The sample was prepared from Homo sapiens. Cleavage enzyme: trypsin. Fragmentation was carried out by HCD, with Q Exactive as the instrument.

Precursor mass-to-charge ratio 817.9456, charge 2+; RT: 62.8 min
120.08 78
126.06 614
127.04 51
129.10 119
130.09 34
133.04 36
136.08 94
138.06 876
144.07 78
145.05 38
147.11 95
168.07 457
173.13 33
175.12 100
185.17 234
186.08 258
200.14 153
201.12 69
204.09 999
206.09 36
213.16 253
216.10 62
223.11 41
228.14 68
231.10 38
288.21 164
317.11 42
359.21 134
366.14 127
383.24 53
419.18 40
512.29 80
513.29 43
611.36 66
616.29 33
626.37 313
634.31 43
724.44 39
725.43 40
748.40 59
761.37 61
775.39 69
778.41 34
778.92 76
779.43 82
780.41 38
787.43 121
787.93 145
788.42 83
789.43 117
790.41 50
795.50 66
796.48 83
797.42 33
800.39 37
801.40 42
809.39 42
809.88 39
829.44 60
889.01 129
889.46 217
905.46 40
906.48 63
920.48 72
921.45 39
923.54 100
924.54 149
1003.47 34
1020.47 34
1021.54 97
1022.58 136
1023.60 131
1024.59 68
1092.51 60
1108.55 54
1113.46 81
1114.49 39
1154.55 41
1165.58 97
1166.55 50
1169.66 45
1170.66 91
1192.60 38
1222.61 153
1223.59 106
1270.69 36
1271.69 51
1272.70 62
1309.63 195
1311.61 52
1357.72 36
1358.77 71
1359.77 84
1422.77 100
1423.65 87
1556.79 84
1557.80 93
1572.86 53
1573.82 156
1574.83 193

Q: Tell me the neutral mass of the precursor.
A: Neutral mass: 1633.877 Da; formula: (m/z − 1.00728) × 2.

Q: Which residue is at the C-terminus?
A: R, that is, arginine.

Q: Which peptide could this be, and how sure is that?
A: IVLSGGSTMYPGLPSR
Estimated confidence: confident, 99%

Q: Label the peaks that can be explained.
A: y1 (175.12); y3 (359.21); y6 (626.37); y7 (789.43); y8 (920.48); y9 (1021.54); y10 (1108.55); y11 (1165.58); y12 (1222.61); y13 (1309.63); b2 (213.16); y5-NH3 (512.29); a2 (185.17); imm. Y (136.08)

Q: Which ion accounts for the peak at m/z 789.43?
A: Ion y7 is the peak at m/z 789.43: the last 7 residues (YPGLPSR), charge 1+.

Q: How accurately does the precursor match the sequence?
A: The theoretical value, m/z 817.9322, yields a relative error of +16.4 ppm.

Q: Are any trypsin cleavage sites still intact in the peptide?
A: Zero.

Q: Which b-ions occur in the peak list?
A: b2.